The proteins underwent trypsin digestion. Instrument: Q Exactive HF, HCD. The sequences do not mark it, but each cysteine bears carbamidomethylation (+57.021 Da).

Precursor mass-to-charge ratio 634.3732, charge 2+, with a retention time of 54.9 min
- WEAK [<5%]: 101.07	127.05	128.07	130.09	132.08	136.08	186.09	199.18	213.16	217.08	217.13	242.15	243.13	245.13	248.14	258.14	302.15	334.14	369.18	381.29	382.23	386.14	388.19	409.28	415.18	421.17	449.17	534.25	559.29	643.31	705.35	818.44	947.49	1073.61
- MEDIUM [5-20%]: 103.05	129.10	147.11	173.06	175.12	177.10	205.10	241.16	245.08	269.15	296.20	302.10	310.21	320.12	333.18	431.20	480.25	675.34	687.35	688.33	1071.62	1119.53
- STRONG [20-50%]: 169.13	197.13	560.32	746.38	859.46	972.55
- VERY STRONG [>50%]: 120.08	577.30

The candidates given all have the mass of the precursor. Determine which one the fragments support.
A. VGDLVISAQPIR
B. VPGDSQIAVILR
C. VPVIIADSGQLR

Option C: VPVIIADSGQLR.

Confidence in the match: 99%
Annotated peaks:
Q immonium 101.07
a2 169.13
y1 175.12
b2 197.13
b3 296.20
internal-PVI 310.21
b4 409.28
y5 560.32
y6 675.34
y7 746.38
y8 859.46
y9 972.55
y10 1071.62
Probably co-isolated: FGDELQPFGEK, charge 2, m/z 633.80; its peaks: y1 147.11, b2 205.10, b3 320.12, y3 333.18, b4 449.17, y4 480.25, y5 577.30, y6 705.35, y7 818.44, y10 1119.53